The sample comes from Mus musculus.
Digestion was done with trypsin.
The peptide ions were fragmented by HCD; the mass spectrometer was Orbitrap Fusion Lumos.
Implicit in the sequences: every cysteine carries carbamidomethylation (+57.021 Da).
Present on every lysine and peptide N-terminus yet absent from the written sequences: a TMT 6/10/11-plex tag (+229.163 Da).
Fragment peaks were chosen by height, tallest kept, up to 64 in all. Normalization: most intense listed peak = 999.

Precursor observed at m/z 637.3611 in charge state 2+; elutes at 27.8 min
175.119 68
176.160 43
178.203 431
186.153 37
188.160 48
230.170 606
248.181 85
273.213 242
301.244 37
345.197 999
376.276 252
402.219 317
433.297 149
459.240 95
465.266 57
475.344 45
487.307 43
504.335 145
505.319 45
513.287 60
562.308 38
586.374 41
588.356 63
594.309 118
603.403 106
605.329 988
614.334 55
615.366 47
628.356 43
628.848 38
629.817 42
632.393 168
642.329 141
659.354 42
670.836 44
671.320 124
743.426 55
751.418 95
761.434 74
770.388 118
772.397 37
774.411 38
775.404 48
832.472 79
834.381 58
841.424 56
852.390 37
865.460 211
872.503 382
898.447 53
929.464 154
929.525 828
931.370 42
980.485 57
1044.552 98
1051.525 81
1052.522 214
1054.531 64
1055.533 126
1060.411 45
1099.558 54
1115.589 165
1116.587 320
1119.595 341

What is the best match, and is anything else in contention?
1. DPAEQAGK	confident, 99%

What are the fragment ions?
  376.28 y1
  433.30 y2
  504.34 y3
  632.39 y4
  761.43 y5
  832.47 y6
  929.53 y7
  465.27 y7++
  345.20 b1
  513.29 b3
  642.33 b4
  770.39 b5
  841.42 b6
  898.45 b7
  487.31 y3-NH3
  615.37 y4-NH3
  743.43 y5-H2O
  614.33 a4
  628.36 parent-H2O++
  628.85 parent-NH3++
  230.17 cleaved tag

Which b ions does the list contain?
b1, b3, b4, b5, b6 and b7.

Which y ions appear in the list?
y1, y2, y3, y4, y5, y6 and y7.

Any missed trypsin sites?
No site was missed.